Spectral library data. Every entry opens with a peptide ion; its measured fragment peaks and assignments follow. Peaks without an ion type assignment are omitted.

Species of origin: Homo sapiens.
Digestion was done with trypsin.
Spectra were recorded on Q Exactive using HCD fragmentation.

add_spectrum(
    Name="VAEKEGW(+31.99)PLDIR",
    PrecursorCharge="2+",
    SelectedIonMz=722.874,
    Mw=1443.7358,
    mz=np.array([102.0552,143.1176,171.1124,175.1188,201.0867,240.1338,258.1444,288.2023,300.1550,329.1804,369.1756,387.1869,403.2289,428.2484,539.2818,557.2915,573.3002,613.3649,628.8149,637.8198,673.3378,713.8664,814.4086,831.4352,832.3762,888.4544,999.4836,1017.4966,1145.5908,1157.5435,1274.6376]),
    height=np.array([4,12,21,11,5,27,9,100,6,4,3,3,3,4,8,14,15,29,7,8,13,4,17,5,9,51,6,63,17,15,9]),
    label=["imm E","a2","b2","y1","internal AE","internal EK-H2O","internal EK","y2","b3","internal AEK","internal EKE-H2O","internal EKE","y3","b4","b5-H2O","b5","y9^2","y5","y10-H2O^2","y10^2","y11^2","parent-H2O^2","y6-NH3","y6","b7","y7","y8-H2O","y8","y9","b10","y10"]
)
Estimated probability: 0.90

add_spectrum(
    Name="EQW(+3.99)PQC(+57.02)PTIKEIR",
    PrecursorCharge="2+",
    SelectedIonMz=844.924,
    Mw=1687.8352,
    mz=np.array([102.0553,133.0427,175.1188,226.1183,240.0976,241.0818,258.1083,288.2027,386.1484,416.1923,417.2448,430.1715,448.1819,508.7812,545.3396,564.2975,621.3359,658.4242,707.8604,716.3721,759.4692,815.3137,835.9167,836.4193,856.5233,1016.5539,1127.5961,1144.6166,1224.6407,1241.6648,1414.7134,1431.7384]),
    height=np.array([4,2,9,13,48,4,11,16,9,3,6,7,7,3,8,2,31,3,7,6,2,2,8,10,46,28,3,11,5,100,3,7]),
    label=["a1","imm C(cam)","y1","internal PQ","b2-H2O","b2-NH3","b2","y2","internal PQC(+57.02)","internal QW(+3.99)P","y3","b3-H2O","b3","y8^2","y4","y9-NH3^2","y10^2","y5","y11-NH3^2","y11^2","y6","b6-H2O","parent-H2O^2","parent-H2O^2+i","y7","y8","y9-NH3","y9","y10-NH3","y10","y11-NH3","y11"]
)
Estimated probability: 0.90

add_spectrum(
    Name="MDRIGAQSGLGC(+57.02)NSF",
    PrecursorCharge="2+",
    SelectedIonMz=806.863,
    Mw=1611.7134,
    mz=np.array([101.0712,120.0808,133.0430,166.0861,174.0874,202.0822,218.0594,235.1075,253.1182,275.0807,332.1007,349.1502,350.1341,362.1126,367.1610,403.1755,419.1338,458.7179,488.2643,510.1629,516.2591,566.2023,567.1856,573.2808,616.3231,644.3176,680.2690,724.3226,744.3812,772.3755,831.4124,859.4073,888.4359,916.4254,1001.5179,1029.5125,1058.5402,1069.5118,1086.5348,1218.5702,1246.5643,1332.6132,1360.6085]),
    height=np.array([7,21,15,18,9,32,27,11,25,15,13,13,20,10,10,34,21,6,9,9,18,7,22,15,10,27,6,6,14,62,17,32,7,53,82,100,12,7,65,28,36,9,21]),
    label=["imm Q","imm F","imm C(cam)","y1","internal NS-CO","internal NS","internal GC(+57.02)","y2-H2O","y2","internal C(+57.02)N","internal GC(+57.02)N","y3-H2O","y3-NH3","internal C(+57.02)NS","y3","b3","internal GC(+57.02)NS","b9^2","a4","y4-NH3","b4","y5-H2O","y5-NH3","b5","a6","b6","y6-NH3","b14^2","a7","b7","a8","b8","a9","b9","a10","b10","a11","b11-NH3","b11","a12","b12","a13","b13"]
)
Estimated probability: 0.99

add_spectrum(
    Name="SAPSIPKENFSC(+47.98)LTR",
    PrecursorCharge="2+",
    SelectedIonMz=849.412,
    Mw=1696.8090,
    mz=np.array([120.0806,131.0812,157.0968,159.0759,167.0811,169.0968,175.1186,185.0917,226.1546,256.1285,258.1561,276.1659,280.1649,298.1755,325.1497,337.1861,343.1606,355.1962,389.2496,438.2334,469.2396,540.2437,612.7843,616.3069,621.7908,627.2727,652.3644,678.3326,703.3383,761.3687,770.3739,774.3437,888.3846,1145.5237,1224.5636,1225.5542,1242.5742,1355.6587,1442.6960,1539.7430]),
    height=np.array([3,5,4,3,19,4,30,19,9,3,4,100,21,7,16,4,7,3,25,8,2,4,2,4,13,4,3,3,6,3,16,3,5,5,7,8,86,4,4,3]),
    label=["imm F","a2","internal PS-CO","b2","internal PS-H2O","internal AP","y1","internal PS","internal PK","b3","y2-H2O","y2","internal PSI-H2O","internal PSI","b4-H2O","internal PKE-H2O","b4","internal PKE","y3","b5-H2O","internal PKEN","y4","y10-H2O^2","internal PKENF","y10^2","y5","internal PSIPKE","y11^2","internal PKENFS","y13-H2O^2","y13^2","y6","y7","y9","y10-H2O","y10-NH3","y10","y11","y12","y13"]
)
Estimated probability: 0.90